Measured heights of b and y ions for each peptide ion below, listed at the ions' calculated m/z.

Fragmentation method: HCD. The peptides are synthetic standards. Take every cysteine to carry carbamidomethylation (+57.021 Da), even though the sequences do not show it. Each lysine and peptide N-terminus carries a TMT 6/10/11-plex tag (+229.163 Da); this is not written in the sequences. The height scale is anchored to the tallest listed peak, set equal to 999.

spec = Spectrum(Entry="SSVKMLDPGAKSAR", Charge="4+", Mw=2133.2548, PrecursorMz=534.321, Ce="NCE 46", ions=[
    (175.119, 230, "y1"),
    (246.156, 30, "y2"),
    (317.202, 50, "b1"),
    (333.188, 20, "y3"),
    (381.245, 20, "y5²⁺"),
    (404.234, 100, "b2"),
    (409.756, 30, "y6²⁺"),
    (430.784, 140, "b4²⁺"),
    (458.282, 999, "y7²⁺"),
    (496.304, 90, "b5²⁺"),
    (503.303, 70, "b3"),
    (552.846, 30, "b6²⁺"),
    (601.365, 10, "b11³⁺"),
    (610.360, 270, "b7²⁺"),
    (687.397, 20, "b9²⁺"),
    (816.487, 10, "y11²⁺"),
    (818.505, 10, "y6"),
    (915.557, 50, "y7")
])

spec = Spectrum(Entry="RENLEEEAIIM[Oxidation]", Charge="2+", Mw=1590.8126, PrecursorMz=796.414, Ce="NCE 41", ions=[
    (166.053, 430, "y1"),
    (279.137, 180, "y2"),
    (386.271, 50, "b1"),
    (436.245, 160, "b5²⁺"),
    (500.767, 400, "b6²⁺"),
    (515.314, 30, "b2"),
    (565.288, 999, "b7²⁺"),
    (592.301, 20, "y5"),
    (600.807, 470, "b8²⁺"),
    (629.357, 40, "b3"),
    (657.349, 40, "b9²⁺"),
    (742.441, 30, "b4"),
    (871.484, 130, "b5"),
    (1000.526, 220, "b6"),
    (1129.569, 599, "b7"),
    (1200.606, 360, "b8"),
    (1313.690, 50, "b9")
])

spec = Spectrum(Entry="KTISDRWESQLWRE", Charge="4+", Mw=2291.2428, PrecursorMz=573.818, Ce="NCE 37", ions=[
    (148.060, 160, "y1"),
    (294.218, 200, "b1²⁺"),
    (304.162, 120, "y2"),
    (344.742, 186, "b2²⁺"),
    (387.245, 280, "b6³⁺"),
    (401.284, 146, "b3²⁺"),
    (444.800, 107, "b4²⁺"),
    (490.241, 306, "y3"),
    (492.285, 240, "b8³⁺"),
    (502.313, 999, "b5²⁺"),
    (521.296, 146, "b9³⁺"),
    (563.982, 613, "b10³⁺"),
    (580.364, 67, "b6²⁺"),
    (587.428, 40, "b1"),
    (601.677, 386, "b11³⁺"),
    (603.325, 306, "y4"),
    (645.323, 360, "y9²⁺"),
    (663.703, 173, "b12³⁺"),
    (731.383, 200, "y5"),
    (746.352, 107, "y11²⁺"),
    (818.416, 533, "y6"),
    (845.470, 266, "b10²⁺"),
    (853.418, 107, "y13²⁺"),
    (902.012, 120, "b11²⁺"),
    (947.458, 146, "y7"),
    (1003.619, 40, "b5"),
    (1133.537, 160, "y8")
])